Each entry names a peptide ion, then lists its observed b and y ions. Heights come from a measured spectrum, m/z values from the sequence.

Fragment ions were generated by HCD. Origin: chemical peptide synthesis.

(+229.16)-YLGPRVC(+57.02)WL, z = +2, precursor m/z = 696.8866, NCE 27
• 132.102 4 <y1>
• 318.181 33 <y2>
• 393.234 83 <b1>
• 408.750 24 <b5²⁺>
• 458.284 20 <b6²⁺>
• 478.212 17 <y3>
• 506.318 52 <b2>
• 538.300 40 <b7²⁺>
• 563.339 24 <b3>
• 631.339 100 <b8²⁺>
• 816.493 7 <b5>
• 830.434 14 <y6>
• 887.456 40 <y7>
• 1000.540 42 <y8>

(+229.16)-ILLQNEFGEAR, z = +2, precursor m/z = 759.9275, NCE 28
• 175.119 31 <y1>
• 246.156 100 <y2>
• 343.254 88 <b1>
• 375.199 2 <y3>
• 432.220 7 <y4>
• 456.338 52 <b2>
• 569.422 29 <b3>
• 579.289 29 <y5>
• 697.481 14 <b4>
• 708.331 3 <y6>
• 811.524 5 <b5>
• 822.374 7 <y7>
• 940.567 13 <b6>
• 950.433 8 <y8>
• 1063.517 11 <y9>
• 1087.635 4 <b7>
• 1144.656 1 <b8>
• 1176.601 16 <y10>
• 1273.699 6 <b9>

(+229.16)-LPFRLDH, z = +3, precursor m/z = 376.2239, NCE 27
• 156.077 26 <y1>
• 271.104 4 <y2>
• 343.254 26 <b1>
• 372.242 12 <b4²⁺>
• 384.188 7 <y3>
• 392.709 18 <y6²⁺>
• 428.784 3 <b5²⁺>
• 440.307 1 <b2>
• 486.297 100 <b6²⁺>
• 540.289 2 <y4>
• 587.375 3 <b3>
• 687.357 1 <y5>
• 784.410 6 <y6>

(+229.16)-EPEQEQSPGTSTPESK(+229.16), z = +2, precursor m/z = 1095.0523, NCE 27
• 359.213 94 <b1>
• 376.276 21 <y1>
• 456.266 4 <b2>
• 463.308 39 <y2>
• 585.308 31 <b3>
• 689.403 83 <y4>
• 713.367 16 <b4>
• 790.451 21 <y5>
• 842.409 30 <b5>
• 877.483 17 <y6>
• 915.950 100 <y15²⁺>
• 970.468 37 <b6>
• 978.531 5 <y7>
• 1035.552 6 <y8>
• 1057.500 85 <b7>
• 1132.605 85 <y9>
• 1219.637 21 <y10>
• 1312.622 5 <b10>
• 1347.695 12 <y11>
• 1399.654 4 <b11>
• 1476.738 5 <y12>
• 1500.702 18 <b12>
• 1604.797 6 <y13>
• 1830.892 10 <y15>